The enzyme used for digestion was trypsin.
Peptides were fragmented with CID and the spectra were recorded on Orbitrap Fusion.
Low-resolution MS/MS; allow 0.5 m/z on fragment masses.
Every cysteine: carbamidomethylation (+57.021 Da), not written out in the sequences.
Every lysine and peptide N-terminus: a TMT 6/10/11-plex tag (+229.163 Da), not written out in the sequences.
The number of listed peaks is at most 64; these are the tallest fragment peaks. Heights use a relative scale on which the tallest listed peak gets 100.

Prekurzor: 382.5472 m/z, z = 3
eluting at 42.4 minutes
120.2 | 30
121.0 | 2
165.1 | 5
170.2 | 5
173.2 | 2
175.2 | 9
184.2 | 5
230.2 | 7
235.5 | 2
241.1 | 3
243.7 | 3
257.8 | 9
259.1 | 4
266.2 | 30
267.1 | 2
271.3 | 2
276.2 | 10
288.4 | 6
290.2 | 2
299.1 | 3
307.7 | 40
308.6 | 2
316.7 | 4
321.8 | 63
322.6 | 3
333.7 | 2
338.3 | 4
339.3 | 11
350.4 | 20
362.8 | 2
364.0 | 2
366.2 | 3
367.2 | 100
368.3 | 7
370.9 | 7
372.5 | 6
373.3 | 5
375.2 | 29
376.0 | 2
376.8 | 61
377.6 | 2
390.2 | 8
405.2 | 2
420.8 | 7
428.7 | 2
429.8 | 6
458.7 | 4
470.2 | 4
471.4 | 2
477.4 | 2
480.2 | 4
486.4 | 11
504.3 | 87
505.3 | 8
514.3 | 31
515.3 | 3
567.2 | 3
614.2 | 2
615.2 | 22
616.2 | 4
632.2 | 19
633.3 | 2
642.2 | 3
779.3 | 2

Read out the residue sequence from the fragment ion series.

The precursor at m/z 382.5472, charge 3+, has a neutral mass of 1144.620 Da.

y series from the C-terminal end, starting value H2O + H+ (19.018):
y1 175.2: +156.2 = R
y3 375.2: +200.0 = possibly A + E, or L/I + S, or T + V (order not shown)
y4 504.3: +129.1 = E
y5 632.2: +127.9 = Q
From the final y ion to the whole peptide (MH+): 513.4 = possibly F + H, or H + M(+15.99), or Q + R, after taking off the terminal +229.16 (order not shown)

Take a proton (1.007) as the start and read the b series from the N-terminus:
b1 367.2: +366.2 = H with the terminal +229.16
b2 514.3: +147.1 = F

These steps get as far as HFQE[200.0 Da]R, leaving the gaps open.

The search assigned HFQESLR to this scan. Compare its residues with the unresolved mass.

200.0: SL, 200.116 by calculation
Peptide mass: 1144.619 Da (calculated).

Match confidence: very strong, 99%
Fragment matches: 120.2: immonium F, 175.2: y1, 184.2: b1^2, 257.8: b2^2, 307.7: y5-H2O^2, 316.7: y5^2, 321.8: b3^2, 339.3: a1, 367.2: b1, 368.3: b1 M+1, 375.2: y3, 376.8: precursor-H2O^3, 390.2: y6^2, 429.8: b5^2, 486.4: b6^2, 504.3: y4, 505.3: y4 M+1, 514.3: b2, 515.3: b2 M+1, 615.2: y5-NH3, 616.2: y5-NH3 M+1, 632.2: y5, 633.3: y5 M+1